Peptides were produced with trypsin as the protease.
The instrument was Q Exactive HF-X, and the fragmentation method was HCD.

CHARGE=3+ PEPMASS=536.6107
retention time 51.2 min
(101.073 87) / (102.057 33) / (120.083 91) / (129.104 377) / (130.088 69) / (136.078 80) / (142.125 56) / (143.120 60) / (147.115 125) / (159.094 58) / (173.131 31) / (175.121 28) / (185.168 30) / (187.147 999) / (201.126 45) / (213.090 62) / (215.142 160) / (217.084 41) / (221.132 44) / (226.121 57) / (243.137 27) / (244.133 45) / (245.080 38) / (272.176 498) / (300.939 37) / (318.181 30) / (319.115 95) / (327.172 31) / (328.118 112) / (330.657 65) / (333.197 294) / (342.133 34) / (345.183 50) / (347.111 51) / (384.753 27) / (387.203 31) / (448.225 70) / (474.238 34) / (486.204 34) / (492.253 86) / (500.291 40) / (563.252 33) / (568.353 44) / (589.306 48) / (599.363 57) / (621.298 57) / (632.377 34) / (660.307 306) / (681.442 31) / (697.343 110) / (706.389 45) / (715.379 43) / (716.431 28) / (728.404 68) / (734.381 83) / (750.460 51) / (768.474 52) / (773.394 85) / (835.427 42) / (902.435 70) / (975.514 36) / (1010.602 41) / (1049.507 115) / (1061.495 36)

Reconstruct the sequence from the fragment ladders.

Given a precursor m/z of 536.6107 and a charge of 3+, the neutral mass equals 1606.810 Da.

y ladder, starting at 19.018 for water plus a proton, read from the C-terminus:
y1 147.115: +128.097 = K
y2 333.197: +186.082 = W
y3 448.225: +115.028 = D
y4 563.252: +115.027 = D
y5 660.307: +97.055 = P
y6 773.394: +113.087 = L/I
y7 902.435: +129.041 = E
y8 1049.507: +147.072 = F
Between the last y ion and the whole peptide (MH+): 558.31 = a stretch of undetermined residues

Reading from the N-terminal end, the b series starts at a proton (1.007):
b2 215.142: +214.135 = a mass that would fit L/I + T
b ion 706.389: +491.247 = a stretch of undetermined residues
b ion 835.427: +129.038 = E

Between the cleavages of b 215.142 and y 1049.507, by the precursor mass: 344.18 = a stretch of undetermined residues

Partial sequence: {214.135}{344.18}FELPDDWK. Mass does not tell L from I, so L stands for either.

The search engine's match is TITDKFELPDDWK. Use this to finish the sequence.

214.135: TI, 214.132 by calculation
344.18: TDK, 344.170 by calculation
Whole peptide: calculated 1606.788 Da, measured 1606.810.

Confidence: very strong, 99%
Interpreted peaks: 187.147 -> a2; 129.104 -> y1-18; 660.307 -> y5; 333.197 -> y2; 215.142 -> b2; 147.115 -> y1; 1049.507 -> y8; 328.118 -> internal PDD; 697.343 -> y11^2; 120.083 -> immonium F; 492.253 -> internal TDKF; 773.394 -> y6; 448.225 -> y3; 902.435 -> y7; 130.088 -> y1-17; 330.657 -> y5^2; 213.090 -> internal PD; 159.094 -> immonium W; 345.183 -> b6-17^2; 589.306 -> y9^2; 244.133 -> internal DK; 706.389 -> b6; 835.427 -> b7; 217.084 -> internal TD; 102.057 -> immonium E; 563.252 -> y4; 387.203 -> y6^2; 243.137 -> internal EL